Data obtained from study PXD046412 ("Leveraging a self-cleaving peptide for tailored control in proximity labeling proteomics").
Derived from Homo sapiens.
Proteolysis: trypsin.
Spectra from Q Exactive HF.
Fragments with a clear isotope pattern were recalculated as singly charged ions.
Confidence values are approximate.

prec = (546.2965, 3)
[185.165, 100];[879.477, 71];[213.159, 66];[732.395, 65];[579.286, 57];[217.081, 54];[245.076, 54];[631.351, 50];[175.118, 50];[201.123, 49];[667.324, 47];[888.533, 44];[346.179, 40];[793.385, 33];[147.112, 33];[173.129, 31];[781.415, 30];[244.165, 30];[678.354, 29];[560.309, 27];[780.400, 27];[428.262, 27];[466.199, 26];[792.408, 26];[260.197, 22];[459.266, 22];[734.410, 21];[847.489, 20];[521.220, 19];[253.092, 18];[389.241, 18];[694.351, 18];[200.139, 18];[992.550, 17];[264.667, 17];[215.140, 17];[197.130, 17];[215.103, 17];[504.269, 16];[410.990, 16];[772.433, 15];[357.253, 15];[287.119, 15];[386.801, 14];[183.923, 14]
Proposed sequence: DHGGVIVNITATLGNR
ID confidence: 99%
Chemical formula: C69H117N23O23
Matched intensity: 29%
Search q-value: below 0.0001
Source protein: Peroxisomal 2,4-dienoyl-CoA reductase [(3E)-enoyl-CoA-producing] (DECR2, Q9NUI1)
Location: 155-170
Measured neutral mass: 1635.868 Da
Order not shown by the fragments: D1-H2, G3-V5, G14-N15
Assignments: y(1) 175.118, y(3) 346.179, y(4) 459.266, y(5) 560.309, y(6) 631.351, y(7) 732.395, b(2) 253.092, b(5) 466.199, b(6) 579.286, b(7) 678.354, b(8) 792.408